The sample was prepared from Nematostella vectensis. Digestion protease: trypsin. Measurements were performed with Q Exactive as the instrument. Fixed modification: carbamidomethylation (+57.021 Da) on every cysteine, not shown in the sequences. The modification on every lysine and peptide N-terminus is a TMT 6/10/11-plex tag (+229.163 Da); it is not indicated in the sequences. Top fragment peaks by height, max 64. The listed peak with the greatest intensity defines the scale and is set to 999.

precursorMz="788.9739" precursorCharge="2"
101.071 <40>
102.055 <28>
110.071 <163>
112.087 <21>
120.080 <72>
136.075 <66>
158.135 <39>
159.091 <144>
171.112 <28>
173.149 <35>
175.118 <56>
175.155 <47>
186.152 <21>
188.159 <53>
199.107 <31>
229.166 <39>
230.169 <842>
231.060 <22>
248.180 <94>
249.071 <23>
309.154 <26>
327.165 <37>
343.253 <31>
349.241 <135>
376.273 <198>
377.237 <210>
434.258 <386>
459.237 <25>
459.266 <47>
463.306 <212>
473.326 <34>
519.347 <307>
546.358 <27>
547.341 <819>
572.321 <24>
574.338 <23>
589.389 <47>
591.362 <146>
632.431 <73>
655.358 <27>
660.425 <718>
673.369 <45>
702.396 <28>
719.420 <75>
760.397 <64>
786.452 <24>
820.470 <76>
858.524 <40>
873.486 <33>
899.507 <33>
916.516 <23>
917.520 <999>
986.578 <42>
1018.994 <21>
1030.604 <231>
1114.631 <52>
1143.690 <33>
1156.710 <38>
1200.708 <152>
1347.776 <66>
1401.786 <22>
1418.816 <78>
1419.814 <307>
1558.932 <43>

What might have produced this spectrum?
1) FGILPTQQSK, probability 99%

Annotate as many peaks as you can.
Q immonium: 101.071
F immonium: 120.080
GI internal: 171.112
PT internal: 199.107
cleaved tag: 230.169
PTQ-H2O internal: 309.154
PTQ internal: 327.165
a1: 349.241
y1: 376.273
b1: 377.237
b2: 434.258
y6++: 459.266
y2: 463.306
a3: 519.347
b3: 547.341
y3-NH3: 574.338
y3: 591.362
a4: 632.431
b4: 660.425
y4-NH3: 702.396
y4: 719.420
y5: 820.470
b6: 858.524
y6-H2O: 899.507
y6: 917.520
b7: 986.578
y7: 1030.604
b8: 1114.631
y8: 1143.690
y9: 1200.708

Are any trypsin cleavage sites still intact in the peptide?
Missed cleavages: none.

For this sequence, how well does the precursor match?
Expected m/z 788.9768; deviation -3.7 ppm.

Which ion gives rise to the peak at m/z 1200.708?
The ion y9 gives the peak at m/z 1200.708; it corresponds to the last 9 residues (GILPTQQSK), charge 1+.